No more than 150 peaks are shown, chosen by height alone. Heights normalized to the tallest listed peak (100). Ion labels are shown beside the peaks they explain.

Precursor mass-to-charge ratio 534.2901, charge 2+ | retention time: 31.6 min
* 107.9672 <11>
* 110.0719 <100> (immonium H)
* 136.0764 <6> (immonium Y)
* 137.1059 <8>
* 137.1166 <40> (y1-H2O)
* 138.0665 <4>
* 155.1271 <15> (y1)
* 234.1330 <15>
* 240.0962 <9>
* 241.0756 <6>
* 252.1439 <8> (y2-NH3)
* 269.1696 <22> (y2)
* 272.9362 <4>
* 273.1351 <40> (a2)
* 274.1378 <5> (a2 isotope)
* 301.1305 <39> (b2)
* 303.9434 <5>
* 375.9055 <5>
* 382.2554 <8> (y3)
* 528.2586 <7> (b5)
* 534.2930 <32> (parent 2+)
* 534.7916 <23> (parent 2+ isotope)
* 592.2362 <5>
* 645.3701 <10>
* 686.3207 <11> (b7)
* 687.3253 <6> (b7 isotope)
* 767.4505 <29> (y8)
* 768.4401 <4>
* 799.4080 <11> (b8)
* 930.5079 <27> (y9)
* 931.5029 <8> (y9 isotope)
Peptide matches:
  HYGGLTGLNK[+8.0142]	0.99
PTMs: a heavy SILAC label on K10 | Precursor mass error: +0.5 ppm | Bond coverage: 6 of 9 | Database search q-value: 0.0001 | Residues whose order the peaks leave open: G3-L5, T6-G7

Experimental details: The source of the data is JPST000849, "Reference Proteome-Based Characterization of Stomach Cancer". The sample material stems from Homo sapiens. Sample details: strain: MKN-45; material: cells; health: stomach cancer; fraction: fraction 7. The proteins had been digested by trypsin. Mass spectrometer Q Exactive, fragmentation HCD.